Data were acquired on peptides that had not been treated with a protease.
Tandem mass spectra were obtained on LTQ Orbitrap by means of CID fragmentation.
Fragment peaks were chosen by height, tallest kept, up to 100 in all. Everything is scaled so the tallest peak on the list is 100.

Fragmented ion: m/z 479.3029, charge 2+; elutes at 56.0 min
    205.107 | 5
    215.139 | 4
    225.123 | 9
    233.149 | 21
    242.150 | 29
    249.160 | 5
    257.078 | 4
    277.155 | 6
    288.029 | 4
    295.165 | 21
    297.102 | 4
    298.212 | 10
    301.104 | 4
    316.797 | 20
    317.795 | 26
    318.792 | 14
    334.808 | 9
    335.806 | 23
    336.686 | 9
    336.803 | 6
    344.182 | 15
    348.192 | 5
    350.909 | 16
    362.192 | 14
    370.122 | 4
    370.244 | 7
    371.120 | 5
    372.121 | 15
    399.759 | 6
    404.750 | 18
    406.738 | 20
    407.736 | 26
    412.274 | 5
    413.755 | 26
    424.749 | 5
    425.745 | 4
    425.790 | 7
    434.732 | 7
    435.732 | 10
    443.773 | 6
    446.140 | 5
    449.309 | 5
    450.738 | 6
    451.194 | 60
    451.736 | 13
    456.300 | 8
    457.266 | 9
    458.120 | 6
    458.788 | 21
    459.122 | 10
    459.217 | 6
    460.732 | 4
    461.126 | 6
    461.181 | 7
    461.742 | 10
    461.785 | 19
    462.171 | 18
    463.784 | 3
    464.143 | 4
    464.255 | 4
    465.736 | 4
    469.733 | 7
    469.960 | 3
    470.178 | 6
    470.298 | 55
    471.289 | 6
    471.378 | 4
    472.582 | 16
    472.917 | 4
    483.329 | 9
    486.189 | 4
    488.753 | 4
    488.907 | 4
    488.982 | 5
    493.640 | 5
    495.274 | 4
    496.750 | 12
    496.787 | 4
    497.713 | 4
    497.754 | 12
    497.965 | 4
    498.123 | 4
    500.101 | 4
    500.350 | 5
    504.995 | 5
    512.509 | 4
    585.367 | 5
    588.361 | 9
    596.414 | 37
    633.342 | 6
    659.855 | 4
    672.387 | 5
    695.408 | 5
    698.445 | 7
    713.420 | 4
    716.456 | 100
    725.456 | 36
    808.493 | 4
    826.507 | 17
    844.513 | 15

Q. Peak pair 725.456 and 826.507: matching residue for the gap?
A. Gap 101.051: threonine (T), residue mass 101.048.

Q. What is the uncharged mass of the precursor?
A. 956.591 Da, where the mass equals 2 times (m/z − 1.00728).

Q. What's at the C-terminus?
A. Leucine or isoleucine, L/I.

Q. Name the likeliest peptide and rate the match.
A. IQKIIETL
Confidence in the match: confident, 99%

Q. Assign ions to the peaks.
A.
- 716.456: y6
- 470.298: precursor-H2O++
- 596.414: b5
- 725.456: b6
- 242.150: b2
- 413.755: b7++
- 233.149: y2
- 404.750: b7-H2O++
- 826.507: b7
- 344.182: y3-H2O
- 844.513: y7
- 362.192: y3
- 225.123: b2-NH3
- 588.361: y5
- 483.329: b4
- 457.266: y4-H2O
- 698.445: y6-H2O
- 370.244: b3
- 215.139: y2-H2O
- 808.493: b7-H2O

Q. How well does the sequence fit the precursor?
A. Calc. m/z 479.3026, error +0.6 ppm.

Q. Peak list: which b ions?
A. b2, b3, b4, b5, b6 and b7.